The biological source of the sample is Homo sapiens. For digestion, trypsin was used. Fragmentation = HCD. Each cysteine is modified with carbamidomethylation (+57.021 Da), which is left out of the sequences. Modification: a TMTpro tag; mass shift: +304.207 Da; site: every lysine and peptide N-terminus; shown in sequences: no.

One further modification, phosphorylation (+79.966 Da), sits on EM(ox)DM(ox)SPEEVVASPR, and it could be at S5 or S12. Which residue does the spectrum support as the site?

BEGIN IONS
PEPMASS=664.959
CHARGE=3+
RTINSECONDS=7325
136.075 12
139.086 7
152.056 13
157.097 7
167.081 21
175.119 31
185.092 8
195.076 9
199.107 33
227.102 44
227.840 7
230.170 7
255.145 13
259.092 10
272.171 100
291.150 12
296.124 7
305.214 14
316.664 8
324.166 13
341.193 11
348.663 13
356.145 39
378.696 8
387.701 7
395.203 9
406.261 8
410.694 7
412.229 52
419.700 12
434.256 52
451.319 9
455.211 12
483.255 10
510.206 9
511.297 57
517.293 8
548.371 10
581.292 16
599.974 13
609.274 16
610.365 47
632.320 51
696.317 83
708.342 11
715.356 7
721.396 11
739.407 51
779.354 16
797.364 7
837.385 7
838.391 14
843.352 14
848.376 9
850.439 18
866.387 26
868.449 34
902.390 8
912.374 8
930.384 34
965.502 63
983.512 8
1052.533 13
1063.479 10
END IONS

For y5 at 609.274, y6 at 708.342 and b5 at 930.384, S12 gives a match and placement on S5 gives none. It sits on S12: EM(ox)DM(ox)SPEEVVAS(ph)PR.

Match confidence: 99%
Labelled peaks: internal-SP-CO at 157.097; internal-SP-H2O at 167.081; y1 at 175.119; internal-SP at 185.092; internal-PE-CO at 199.107; internal-PE at 227.102; y2-NH3 at 255.145; internal-EE at 259.092; y2 at 272.171; tag ion at 305.214; y3-H3PO4 at 341.193; internal-PEE at 356.145; a1 at 406.261; y4-H3PO4 at 412.229; b1 at 434.256; internal-PEEV at 455.211; y9-H3PO4^2+ at 483.255; y4 at 510.206; y5-H3PO4 at 511.297; b2-CH4SO at 517.293; b2 at 581.292; y5 at 609.274; y6-H3PO4 at 610.365; b3-CH4SO at 632.320; b3 at 696.317; y6 at 708.342; y7-H3PO4 at 739.407; b4-CH4SO at 779.354; y7 at 837.385; b4 at 843.352; b5-CH4SO at 866.387; y8-H3PO4 at 868.449; a5 at 902.390; b5-H2O at 912.374; b5 at 930.384; y9-H3PO4 at 965.502; y10-H3PO4 at 1052.533; y9 at 1063.479